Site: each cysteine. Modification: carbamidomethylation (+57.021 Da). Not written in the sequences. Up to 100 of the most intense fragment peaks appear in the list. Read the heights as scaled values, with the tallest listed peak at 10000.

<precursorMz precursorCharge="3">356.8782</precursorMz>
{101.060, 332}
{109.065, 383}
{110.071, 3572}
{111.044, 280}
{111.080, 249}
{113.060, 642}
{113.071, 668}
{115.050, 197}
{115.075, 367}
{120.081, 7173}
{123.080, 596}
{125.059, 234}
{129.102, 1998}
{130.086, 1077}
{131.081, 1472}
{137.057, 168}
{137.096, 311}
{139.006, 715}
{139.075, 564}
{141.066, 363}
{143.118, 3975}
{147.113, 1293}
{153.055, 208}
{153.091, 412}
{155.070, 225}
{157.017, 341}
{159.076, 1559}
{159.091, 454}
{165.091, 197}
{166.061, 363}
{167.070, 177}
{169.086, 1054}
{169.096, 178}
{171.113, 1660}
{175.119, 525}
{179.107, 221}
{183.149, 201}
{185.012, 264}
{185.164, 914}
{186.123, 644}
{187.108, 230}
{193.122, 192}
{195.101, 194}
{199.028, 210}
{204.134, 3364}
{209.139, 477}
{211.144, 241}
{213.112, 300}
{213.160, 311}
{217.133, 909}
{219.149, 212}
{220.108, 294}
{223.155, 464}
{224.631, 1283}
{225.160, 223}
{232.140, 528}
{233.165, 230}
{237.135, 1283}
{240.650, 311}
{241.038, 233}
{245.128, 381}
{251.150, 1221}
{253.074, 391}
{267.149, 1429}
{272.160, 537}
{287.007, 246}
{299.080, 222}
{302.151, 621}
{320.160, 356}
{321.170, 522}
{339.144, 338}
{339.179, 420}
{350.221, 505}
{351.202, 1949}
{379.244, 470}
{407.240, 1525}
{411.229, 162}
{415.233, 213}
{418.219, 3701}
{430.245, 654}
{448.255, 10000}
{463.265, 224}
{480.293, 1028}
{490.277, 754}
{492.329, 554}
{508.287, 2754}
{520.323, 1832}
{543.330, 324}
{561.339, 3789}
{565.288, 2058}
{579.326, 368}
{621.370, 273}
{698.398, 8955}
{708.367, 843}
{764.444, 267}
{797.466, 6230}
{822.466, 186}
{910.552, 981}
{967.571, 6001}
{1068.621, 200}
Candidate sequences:
1. TGIVHLPFGK, confident
Intensity explained: 75%
Bond coverage: 9 of 9
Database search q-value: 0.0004
Residues whose order the peaks leave open: none
Assignments: 110.071 = imm. H; 120.081 = imm. F; 129.102 = y1-H2O+; 130.086 = y1-NH3+; 131.081 = a2+; 141.066 = b2-H2O+; 143.118 = internal GI-CO; 147.113 = y1+; 159.076 = b2+; 171.113 = internal GI; 183.149 = internal LP-CO; 185.164 = internal IV-CO; 186.123 = y2-H2O+; 187.108 = y2-NH3+; 204.134 = y2+; 209.139 = internal VH-CO; 211.144 = internal LP; 213.160 = internal IV; 217.133 = internal PF-CO; 223.155 = internal HL-CO; 224.631 = y4++; 237.135 = internal VH; 245.128 = internal PF; 251.150 = internal HL; 272.160 = b3+; 302.151 = internal PFG; 350.221 = internal IVH; 351.202 = y3+; 407.240 = internal GIVH; 415.233 = internal LPFG; 430.245 = y4-H2O+; 448.255 = y4+; 480.293 = a5+; 490.277 = b5-H2O+; 508.287 = b5+; 561.339 = y5+; 621.370 = b6+; 698.398 = y6+; 797.466 = y7+; 910.552 = y8+; 967.571 = y9+; 1068.621 = p+

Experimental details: Biological source: Nicotiana benthamiana. Recorded for this sample: material: leaf nuclear fractions and isolated Cajal bodies; extract: fluorescence-activated sorted nuclei and particles, crosslink reversed; method: label-free, Orbitrap Exploris 480, top20 HCD; pooled peak list. The proteins were cleaved with trypsin. The software merged each recognised isotope cluster into one peak at charge 1.